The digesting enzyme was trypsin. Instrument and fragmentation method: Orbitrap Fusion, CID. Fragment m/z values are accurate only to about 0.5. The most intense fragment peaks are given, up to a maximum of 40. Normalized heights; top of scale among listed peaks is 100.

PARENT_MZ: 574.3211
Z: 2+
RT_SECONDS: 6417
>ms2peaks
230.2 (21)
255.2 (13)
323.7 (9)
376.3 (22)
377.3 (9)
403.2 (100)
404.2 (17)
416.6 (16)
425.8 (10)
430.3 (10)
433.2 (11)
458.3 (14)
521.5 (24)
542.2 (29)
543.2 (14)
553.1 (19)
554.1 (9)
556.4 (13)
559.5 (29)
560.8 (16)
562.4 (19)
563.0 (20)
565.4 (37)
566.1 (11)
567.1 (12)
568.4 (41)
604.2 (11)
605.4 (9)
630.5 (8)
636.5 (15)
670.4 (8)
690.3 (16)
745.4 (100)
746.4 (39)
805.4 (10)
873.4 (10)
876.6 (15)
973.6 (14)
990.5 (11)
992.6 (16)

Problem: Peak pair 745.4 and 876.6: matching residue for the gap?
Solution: The distance between the peaks is 131.2, which fits the residue mass of methionine (M), 131.0.

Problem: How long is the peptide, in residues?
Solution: The peptide is 8 residues long.

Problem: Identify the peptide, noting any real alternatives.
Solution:
* [TMT6plex]-ISLSDMPR | 99%

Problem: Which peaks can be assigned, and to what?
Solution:
403.2,y3
805.4,y7
430.3,b2
630.5,b4
745.4,b5
876.6,b6
973.6,b7
255.2,y2-NH3
565.4,p-H2O++
404.2,y3 M+1
746.4,b5 M+1

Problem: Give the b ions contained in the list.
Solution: b2, b4, b5, b6 and b7.